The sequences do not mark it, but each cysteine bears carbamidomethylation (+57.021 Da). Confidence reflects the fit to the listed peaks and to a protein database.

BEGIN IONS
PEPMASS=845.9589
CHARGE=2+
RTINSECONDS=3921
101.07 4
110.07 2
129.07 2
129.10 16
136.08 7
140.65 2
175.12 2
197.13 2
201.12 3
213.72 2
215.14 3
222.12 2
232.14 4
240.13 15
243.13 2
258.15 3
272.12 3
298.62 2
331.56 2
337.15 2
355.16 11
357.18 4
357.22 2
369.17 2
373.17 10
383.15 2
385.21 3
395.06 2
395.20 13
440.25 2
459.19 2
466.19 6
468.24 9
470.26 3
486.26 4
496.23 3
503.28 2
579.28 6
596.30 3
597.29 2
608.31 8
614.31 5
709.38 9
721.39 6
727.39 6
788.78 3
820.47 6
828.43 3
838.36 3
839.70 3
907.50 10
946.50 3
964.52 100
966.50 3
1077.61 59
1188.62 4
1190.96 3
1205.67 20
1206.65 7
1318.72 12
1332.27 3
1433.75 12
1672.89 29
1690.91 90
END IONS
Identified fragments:
101.07 → Q immonium
136.08 → Y immonium
175.12 → y1
232.14 → y2
240.13 → b2-H2O
258.15 → b2
355.16 → b3-H2O
357.18 → int. DLQ
373.17 → b3
395.20 → y3
468.24 → b4-H2O
470.26 → int. DLQI
486.26 → b4
596.30 → b5-H2O
597.29 → b5-NH3
608.31 → y5
614.31 → b5
709.38 → b6-H2O
721.39 → y6
727.39 → b6
820.47 → y7
907.50 → y8
946.50 → y9-H2O
964.52 → y9
1077.61 → y10
1205.67 → y11
1690.91 → precursor
Peptide call: EKDLQIGSVINVYGR (confidence 0.99)
Modifications: none
Calculated monoisotopic mass: 1689.9050 Da
Explained intensity: 72%
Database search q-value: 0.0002
Observed mass: 1689.903 Da
Residues whose order the peaks leave open: E1-K2, N11-V12

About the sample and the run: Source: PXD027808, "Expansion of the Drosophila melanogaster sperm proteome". The origin of the sample is Drosophila melanogaster. Sperm in LDS buffer with reducing agent, 1D SDS-PAGE, in-gel trypsin digestion; nano C18 EASY-spray column, 120 min acetonitrile gradient; Q Exactive, data-dependent Top 20 MS/MS. The sample: strain: w1118; material: sperm from seminal vesicles; time: 7 days old; medium: cornmeal medium. The protease here was trypsin. MS used: Q Exactive.